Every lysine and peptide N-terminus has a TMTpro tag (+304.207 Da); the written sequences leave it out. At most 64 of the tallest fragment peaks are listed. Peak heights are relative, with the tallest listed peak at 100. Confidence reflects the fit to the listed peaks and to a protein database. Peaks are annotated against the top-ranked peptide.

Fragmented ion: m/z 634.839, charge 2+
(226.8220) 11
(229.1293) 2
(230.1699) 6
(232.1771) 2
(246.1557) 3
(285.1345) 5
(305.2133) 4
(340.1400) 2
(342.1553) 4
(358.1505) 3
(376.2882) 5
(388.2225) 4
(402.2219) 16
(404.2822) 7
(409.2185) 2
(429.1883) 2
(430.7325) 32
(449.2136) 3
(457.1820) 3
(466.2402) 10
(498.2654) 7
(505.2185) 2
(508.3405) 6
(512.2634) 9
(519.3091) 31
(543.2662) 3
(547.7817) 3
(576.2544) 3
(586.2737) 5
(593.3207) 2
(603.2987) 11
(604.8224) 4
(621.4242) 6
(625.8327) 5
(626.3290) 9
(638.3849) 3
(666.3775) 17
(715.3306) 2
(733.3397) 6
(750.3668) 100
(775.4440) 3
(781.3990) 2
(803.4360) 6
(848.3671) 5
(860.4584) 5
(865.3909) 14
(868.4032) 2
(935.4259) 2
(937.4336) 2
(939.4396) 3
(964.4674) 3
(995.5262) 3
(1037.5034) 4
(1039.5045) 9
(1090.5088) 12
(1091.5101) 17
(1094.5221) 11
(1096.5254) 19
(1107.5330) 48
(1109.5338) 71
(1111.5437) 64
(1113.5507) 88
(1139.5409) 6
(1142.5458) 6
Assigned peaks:
* 750.37 = y(6)
* 430.73 = b(5)++
* 519.31 = b(2)
* 666.38 = b(3)
* 402.22 = b(4)++
* 865.39 = y(7)
* 603.30 = y(5)
* 466.24 = y(4)
* 512.26 = b(6)++
* 626.33 = parent-NH3++
* 404.28 = b(1)
* 733.34 = y(6)-NH3
* 803.44 = b(4)
* 848.37 = y(7)-NH3
* 860.46 = b(5)
* 586.27 = y(5)-NH3
* 376.29 = a(1)
* 285.13 = internal-FH
* 625.83 = parent-H2O++
* 342.16 = internal-FHG
* 305.21 = intact tag
* 449.21 = y(4)-NH3
* 638.38 = a(3)
* 547.78 = b(7)++
* 775.44 = a(4)
* 246.16 = y(2)
* 457.18 = internal-DFHG
* 358.15 = internal-HGY
* 229.13 = y(2)-NH3
* 429.19 = internal-HGYA
* 409.22 = y(3)
* 505.22 = internal-FHGY
Match: VDFHGYAR 99%
Elemental formula: C52[13C]7H86N14[15N]2O15 | Matched intensity: 44% | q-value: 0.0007

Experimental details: The protease used was trypsin. Spectra from Orbitrap Fusion Lumos.